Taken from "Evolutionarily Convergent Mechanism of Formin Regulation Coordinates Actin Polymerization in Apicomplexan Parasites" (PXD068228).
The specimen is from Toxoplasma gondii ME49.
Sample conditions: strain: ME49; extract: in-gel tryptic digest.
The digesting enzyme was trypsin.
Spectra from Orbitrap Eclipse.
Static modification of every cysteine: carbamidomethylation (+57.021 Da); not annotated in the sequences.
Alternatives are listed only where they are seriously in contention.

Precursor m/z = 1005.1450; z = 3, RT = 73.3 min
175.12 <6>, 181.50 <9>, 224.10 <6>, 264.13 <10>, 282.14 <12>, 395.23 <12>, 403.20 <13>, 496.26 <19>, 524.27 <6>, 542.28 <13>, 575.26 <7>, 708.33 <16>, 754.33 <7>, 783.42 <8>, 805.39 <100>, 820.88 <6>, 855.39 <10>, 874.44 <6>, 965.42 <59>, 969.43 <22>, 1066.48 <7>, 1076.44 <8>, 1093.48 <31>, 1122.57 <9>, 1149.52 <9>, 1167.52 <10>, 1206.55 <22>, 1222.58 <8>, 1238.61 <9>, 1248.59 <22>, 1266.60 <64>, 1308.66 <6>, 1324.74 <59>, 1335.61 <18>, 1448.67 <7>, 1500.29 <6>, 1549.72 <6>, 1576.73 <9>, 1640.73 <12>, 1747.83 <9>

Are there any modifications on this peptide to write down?
No, there is none to report.

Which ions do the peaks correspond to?
- y1, 175.12
- int. PTVP, 395.23
- y7 2+, 403.20
- y4, 496.26
- int. PTTLE, 542.28
- b11-H2O 2+, 575.26
- y6, 708.33
- b7, 754.33
- y7, 805.39
- b8, 855.39
- y8, 965.42
- b9, 969.43
- b10, 1066.48
- y9-NH3, 1076.44
- y9, 1093.48
- b11-H2O, 1149.52
- b11, 1167.52
- y10, 1206.55
- a12, 1238.61
- b12-H2O, 1248.59
- b12, 1266.60
- y11, 1335.61
- y12, 1448.67
- y13, 1549.72
- y15, 1747.83

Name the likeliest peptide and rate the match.
TSEEGIHTNPTVPTTLELQCPPDYSAR [99%]

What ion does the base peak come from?
m/z 805.39 represents y7, namely the last 7 residues (PPDYSAR), charge 1+.

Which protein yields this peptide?
SAG-related sequence SRS44 (SRS44, S8EZL1), residues 809 to 835.

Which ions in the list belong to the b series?
b7, b8, b9, b10, b11 and b12.